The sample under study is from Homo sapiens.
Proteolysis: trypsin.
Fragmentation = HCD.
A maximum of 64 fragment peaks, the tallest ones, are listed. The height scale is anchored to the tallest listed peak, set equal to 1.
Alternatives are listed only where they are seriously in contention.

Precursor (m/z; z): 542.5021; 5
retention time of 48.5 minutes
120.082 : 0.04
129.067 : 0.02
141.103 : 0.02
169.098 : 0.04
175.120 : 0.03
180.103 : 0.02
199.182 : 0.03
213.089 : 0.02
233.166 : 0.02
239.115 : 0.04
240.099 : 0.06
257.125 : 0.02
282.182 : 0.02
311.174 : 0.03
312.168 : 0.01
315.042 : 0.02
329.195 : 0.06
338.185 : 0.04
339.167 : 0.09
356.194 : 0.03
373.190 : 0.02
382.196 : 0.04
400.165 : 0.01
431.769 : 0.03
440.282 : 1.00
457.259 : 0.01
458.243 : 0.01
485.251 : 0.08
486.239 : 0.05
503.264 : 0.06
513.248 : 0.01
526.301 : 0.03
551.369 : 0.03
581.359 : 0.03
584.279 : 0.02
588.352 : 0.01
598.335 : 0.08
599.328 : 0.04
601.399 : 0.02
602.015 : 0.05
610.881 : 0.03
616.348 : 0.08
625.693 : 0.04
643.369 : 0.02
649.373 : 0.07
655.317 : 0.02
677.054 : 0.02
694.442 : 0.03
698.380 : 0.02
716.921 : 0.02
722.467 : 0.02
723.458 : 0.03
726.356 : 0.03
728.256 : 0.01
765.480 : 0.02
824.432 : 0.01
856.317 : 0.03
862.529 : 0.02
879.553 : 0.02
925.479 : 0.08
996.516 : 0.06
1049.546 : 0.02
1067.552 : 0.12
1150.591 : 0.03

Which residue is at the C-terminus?
R, that is, arginine.

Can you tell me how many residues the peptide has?
Residues: 24.

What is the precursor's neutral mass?
2707.474 Da. Working: subtract the proton mass 1.00728 from the m/z, then multiply by 5.

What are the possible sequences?
QQVFIM[+15.9949]AATNRPDIIDPAILRPGR
Posterior probability: 99%
Close rivals: none close

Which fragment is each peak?
440.282 y(8)^2 | 339.167 b(3)-NH3 | 485.251 b(4)-H2O | 616.348 b(5) | 598.335 b(5)-H2O | 649.373 y(18)^3 | 240.099 b(2)-NH3 | 329.195 y(3) | 503.264 b(4) | 602.015 y(16)^3 | 486.239 b(4)-NH3 | 169.098 PA internal | 120.082 immonium F | 239.115 b(2)-H2O | 625.693 y(17)^3 | 338.185 b(3)-H2O | 175.120 y(1) | 431.769 y(8)-NH3^2 | 694.442 y(6)-NH3 | 581.359 y(5)-NH3 | 610.881 y(11)^2 | 551.369 PAILR internal | 356.194 b(3) | 282.182 PAI internal | 716.921 y(13)^2 | 141.103 PA-CO internal | 765.480 y(7)-NH3 | 257.125 b(2) | 213.089 PD internal | 698.380 y(19)^3 | 862.529 y(8)-NH3 | 879.553 y(8) | 312.168 y(3)-NH3 | 588.352 a(5)

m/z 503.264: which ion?
Assignment for m/z 503.264: b(4), i.e. the first 4 residues (QQVF), charge 1+.

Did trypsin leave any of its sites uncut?
Count: 0.

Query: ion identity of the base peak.
What appears at m/z 440.282 is y(8)^2, namely the last 8 residues (PAILRPGR), charge 2+.